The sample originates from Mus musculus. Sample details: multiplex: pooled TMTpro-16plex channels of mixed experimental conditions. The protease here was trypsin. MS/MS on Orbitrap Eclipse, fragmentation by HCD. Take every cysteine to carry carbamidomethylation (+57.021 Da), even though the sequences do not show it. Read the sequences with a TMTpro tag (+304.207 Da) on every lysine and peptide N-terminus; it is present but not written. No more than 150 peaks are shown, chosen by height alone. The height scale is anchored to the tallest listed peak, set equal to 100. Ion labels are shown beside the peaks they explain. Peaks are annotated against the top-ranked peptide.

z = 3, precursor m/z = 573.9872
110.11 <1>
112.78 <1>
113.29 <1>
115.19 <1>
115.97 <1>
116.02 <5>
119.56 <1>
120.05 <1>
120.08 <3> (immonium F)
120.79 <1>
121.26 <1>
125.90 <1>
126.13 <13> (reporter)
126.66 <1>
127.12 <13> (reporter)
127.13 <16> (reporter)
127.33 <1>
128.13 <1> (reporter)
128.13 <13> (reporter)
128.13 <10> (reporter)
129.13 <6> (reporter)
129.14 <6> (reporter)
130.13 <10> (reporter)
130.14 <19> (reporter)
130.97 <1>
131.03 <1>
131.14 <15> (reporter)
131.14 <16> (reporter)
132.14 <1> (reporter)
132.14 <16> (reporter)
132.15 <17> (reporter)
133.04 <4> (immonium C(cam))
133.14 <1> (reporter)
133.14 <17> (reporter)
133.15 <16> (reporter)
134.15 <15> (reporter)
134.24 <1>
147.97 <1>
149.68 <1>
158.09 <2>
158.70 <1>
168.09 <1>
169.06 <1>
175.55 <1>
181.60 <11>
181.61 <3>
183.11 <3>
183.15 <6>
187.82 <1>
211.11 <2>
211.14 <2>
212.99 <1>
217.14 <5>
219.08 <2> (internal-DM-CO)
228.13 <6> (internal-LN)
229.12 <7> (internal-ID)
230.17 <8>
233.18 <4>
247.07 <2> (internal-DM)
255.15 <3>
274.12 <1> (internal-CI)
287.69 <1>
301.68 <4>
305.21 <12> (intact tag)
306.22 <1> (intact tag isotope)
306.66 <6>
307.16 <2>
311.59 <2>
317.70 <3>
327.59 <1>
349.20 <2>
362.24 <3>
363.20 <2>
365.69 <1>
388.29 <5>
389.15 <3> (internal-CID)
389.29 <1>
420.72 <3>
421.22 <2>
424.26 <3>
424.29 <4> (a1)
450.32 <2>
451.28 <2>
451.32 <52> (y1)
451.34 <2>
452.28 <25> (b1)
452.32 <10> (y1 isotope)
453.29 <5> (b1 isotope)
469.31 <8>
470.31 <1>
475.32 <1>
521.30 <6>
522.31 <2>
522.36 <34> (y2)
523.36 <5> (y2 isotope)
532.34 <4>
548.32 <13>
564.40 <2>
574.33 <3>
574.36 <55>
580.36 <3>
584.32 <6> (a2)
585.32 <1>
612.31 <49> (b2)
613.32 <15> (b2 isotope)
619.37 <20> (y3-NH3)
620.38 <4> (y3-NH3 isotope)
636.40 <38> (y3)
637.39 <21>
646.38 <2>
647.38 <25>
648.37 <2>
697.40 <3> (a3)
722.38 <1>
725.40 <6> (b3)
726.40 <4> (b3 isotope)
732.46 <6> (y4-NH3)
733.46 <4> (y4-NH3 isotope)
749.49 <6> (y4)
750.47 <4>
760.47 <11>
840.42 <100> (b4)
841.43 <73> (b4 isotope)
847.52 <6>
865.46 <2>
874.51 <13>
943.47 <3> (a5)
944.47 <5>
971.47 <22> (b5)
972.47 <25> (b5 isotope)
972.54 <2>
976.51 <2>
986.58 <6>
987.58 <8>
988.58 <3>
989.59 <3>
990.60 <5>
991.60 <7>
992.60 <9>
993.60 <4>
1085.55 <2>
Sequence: FCIDMLNAK (prob. 99%)
Modified residues: only the fixed ones
Calculated monoisotopic mass: 1718.9345 Da
Share of listed intensity explained: 68%
Bonds covered: 8 of 8
Taxon: Mus musculus
Measured neutral mass: 1718.940 Da
Peptide ends: one end was not made by the enzyme